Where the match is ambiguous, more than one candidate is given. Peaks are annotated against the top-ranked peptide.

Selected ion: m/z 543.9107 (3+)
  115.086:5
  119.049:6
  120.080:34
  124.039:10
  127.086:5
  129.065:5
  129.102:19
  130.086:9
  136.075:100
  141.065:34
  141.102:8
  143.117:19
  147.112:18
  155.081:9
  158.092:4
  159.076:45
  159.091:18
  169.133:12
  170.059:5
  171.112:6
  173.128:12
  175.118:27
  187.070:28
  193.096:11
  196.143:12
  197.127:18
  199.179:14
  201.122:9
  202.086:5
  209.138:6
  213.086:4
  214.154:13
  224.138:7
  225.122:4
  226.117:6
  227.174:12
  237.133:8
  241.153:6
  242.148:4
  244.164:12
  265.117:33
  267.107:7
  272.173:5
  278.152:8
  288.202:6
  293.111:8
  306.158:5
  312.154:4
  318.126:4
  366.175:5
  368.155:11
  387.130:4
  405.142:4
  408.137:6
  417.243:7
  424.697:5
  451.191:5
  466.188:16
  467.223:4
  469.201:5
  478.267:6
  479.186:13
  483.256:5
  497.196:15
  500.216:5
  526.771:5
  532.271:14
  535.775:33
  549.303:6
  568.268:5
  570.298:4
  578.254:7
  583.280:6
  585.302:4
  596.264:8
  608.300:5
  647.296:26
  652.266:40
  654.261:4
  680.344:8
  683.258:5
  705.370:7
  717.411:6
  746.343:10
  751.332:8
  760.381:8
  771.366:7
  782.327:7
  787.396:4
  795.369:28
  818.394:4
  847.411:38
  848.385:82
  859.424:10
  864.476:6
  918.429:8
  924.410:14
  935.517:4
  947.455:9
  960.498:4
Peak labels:
y1-NH3 158.092
a2 159.076
immonium W 159.091
y1 175.118
b2 187.070
y2 306.158
y4-NH3²⁺ 318.126
internal EHV 366.175
internal TEH 368.155
y6²⁺ 424.697
y3 466.188
internal TEHV 467.223
internal ETEH 497.196
y4 652.266
b6 683.258
y5 751.332
b7 782.327
y6 848.385
y7 947.455
Top hit: GEETEHVPVWC(+57.02)MR
Confidence in the match: 99%
Other possibilities: none in contention
Modifications: carbamidomethylation on C11; Intensity explained: 28%; Bonds covered: 8 of 12; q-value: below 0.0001; Stretches of unproven order: G1-E2, E3-H6
Probable second peptide in the scan: QLSLDDIER (2+), giving b2 242.148, y3 417.243, y4 532.271, y5 647.296, y6 760.381, y7 847.411, y8 960.498

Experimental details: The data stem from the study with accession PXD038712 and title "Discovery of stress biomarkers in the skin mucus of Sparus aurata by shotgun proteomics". The analysed material came from Sparus aurata. Conditions of this sample: material: skin mucus; treatment: hypoxia. Enzymatic digestion was performed using trypsin. Instrument = Q Exactive.